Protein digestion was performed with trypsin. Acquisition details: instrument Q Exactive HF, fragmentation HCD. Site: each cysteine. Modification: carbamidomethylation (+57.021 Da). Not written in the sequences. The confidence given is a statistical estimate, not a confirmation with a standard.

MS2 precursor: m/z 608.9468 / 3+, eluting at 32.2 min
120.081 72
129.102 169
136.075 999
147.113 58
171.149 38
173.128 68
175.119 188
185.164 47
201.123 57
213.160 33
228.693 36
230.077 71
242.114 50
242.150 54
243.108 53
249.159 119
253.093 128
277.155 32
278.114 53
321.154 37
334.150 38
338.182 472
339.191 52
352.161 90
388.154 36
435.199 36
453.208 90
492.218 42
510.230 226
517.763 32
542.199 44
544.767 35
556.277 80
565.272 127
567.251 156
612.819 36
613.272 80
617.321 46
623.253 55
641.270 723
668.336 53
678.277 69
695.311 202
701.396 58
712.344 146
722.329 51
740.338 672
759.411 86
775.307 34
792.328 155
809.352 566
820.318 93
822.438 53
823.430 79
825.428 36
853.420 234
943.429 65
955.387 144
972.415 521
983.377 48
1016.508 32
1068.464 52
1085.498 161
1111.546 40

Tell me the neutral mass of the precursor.
(m/z − 1.00728) × 3 = 1823.819 Da.

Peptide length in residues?
15 residues.

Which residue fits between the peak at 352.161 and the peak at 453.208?
Observed 101.047, residue mass 101.048, matched to threonine (T).

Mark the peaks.
175.119: y1 | 338.182: y2 | 567.251: y4 | 695.311: y5 | 809.352: y6 | 972.415: y7 | 1085.498: y8 | 253.093: b2 | 352.161: b3 | 453.208: b4 | 510.230: b5 | 641.270: b6 | 740.338: b7 | 853.420: b8 | 321.154: y2-NH3 | 678.277: y5-NH3 | 792.328: y6-NH3 | 955.387: y7-NH3 | 1068.464: y8-NH3 | 334.150: b3-H2O | 435.199: b4-H2O | 492.218: b5-H2O | 623.253: b6-H2O | 722.329: b7-H2O | 613.272: a6 | 712.344: a7 | 825.428: a8 | 173.128: int(VT-CO) | 185.164: int(VL-CO) | 201.123: int(VT) | 213.160: int(VL) | 230.077: int(ND) | 243.108: int(NQ) | 249.159: int(LY-CO) | 277.155: int(LY) | 278.114: int(YN) | 136.075: immonium Y

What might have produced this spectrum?
HDVTGMVLYNQNDYR - confident, 99%

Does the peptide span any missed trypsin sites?
It has none.

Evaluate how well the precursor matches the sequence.
Against the calculated m/z of 608.9493, the error is -4.1 ppm.

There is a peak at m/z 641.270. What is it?
Ion b6 is the peak at m/z 641.270: the first 6 residues (HDVTGM), charge 1+.